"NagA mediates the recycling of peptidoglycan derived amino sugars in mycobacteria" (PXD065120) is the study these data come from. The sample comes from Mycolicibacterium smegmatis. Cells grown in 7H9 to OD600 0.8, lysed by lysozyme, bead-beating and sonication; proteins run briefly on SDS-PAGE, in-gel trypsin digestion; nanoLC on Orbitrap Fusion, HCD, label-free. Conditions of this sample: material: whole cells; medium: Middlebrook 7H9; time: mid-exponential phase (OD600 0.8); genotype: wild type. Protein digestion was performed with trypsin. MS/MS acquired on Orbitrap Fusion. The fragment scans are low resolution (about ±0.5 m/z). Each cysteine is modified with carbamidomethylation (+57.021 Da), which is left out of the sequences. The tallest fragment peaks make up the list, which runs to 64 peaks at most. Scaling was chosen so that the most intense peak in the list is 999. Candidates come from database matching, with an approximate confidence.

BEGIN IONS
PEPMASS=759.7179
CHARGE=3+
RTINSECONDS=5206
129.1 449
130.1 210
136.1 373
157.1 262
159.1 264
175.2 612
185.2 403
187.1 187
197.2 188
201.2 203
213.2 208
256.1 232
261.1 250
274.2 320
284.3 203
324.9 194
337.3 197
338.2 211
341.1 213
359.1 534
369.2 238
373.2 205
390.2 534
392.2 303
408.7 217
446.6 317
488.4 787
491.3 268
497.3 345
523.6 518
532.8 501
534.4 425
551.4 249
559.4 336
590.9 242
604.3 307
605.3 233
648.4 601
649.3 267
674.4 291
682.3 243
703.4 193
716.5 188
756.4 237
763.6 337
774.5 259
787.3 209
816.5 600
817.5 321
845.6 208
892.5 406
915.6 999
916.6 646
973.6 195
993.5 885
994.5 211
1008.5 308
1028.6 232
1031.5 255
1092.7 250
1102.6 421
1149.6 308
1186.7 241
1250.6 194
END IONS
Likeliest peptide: DGTITAGSASQISDGAAAVIVMNK [firm]
Molecular formula: C94H161N27O36S; Backbone bonds with an ion: 11 of 23; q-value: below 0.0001; Protein match: Probable acetyl-CoA acetyltransferase (MSMEG_4920, A0R1Y7); Position in protein: 235-258; Order taken from the database: D1-T3, I4-T5, G7-I12, S13-D14, A17-V19, N23-K24
Ions assigned:
488.4,b5
916.6,y9
129.1,y1-18
1102.6,b12
559.4,b6
274.2,b3
604.3,y5
392.2,y3
491.3,y4
774.5,y7 or b9
261.1,y2
369.2,b4-18
756.4,b9-18
256.1,b3-18
845.6,y8
973.6,y10
703.4,b8 or y6